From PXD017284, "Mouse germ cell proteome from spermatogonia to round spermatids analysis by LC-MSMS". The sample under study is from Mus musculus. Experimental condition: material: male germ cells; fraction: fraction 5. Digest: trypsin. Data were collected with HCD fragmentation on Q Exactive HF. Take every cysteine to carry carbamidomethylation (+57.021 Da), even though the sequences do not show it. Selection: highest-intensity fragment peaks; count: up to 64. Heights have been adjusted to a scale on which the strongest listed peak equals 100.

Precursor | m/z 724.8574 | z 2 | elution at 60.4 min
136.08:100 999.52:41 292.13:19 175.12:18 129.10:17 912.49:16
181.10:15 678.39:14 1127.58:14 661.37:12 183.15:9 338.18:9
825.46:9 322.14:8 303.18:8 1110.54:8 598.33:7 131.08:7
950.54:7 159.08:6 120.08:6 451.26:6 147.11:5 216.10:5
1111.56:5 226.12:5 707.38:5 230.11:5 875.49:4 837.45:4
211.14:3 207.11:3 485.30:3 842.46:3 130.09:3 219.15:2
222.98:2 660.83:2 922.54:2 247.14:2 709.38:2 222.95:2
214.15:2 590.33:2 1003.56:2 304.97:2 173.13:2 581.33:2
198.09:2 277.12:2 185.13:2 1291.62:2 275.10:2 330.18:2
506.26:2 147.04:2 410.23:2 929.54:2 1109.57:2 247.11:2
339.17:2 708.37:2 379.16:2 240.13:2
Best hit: SAYQSSVQFLYR, probability 99%
Modifications: none; Share of listed intensity explained: 61%; Bonds covered: 9 of 11; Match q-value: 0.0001; Protein: Dynein axonemal assembly factor 5 (Dnaaf5, B9EJR8); Species: Mus musculus; Neutral mass: 1447.700 Da
Peak labels: 175.12 = y1+, 338.18 = y2+, 451.26 = y3+, 598.33 = y4+, 825.46 = y6+, 912.49 = y7+, 999.52 = y8+, 1127.58 = y9+, 159.08 = b2+, 322.14 = b3+, 1109.57 = y9-H2O+, 1110.54 = y9-NH3+, 131.08 = a2+, 198.09 = internal QS-H2O, 216.10 = internal QS, 292.13 = internal YQ, 379.16 = internal YQS, 120.08 = immonium F, 136.08 = immonium Y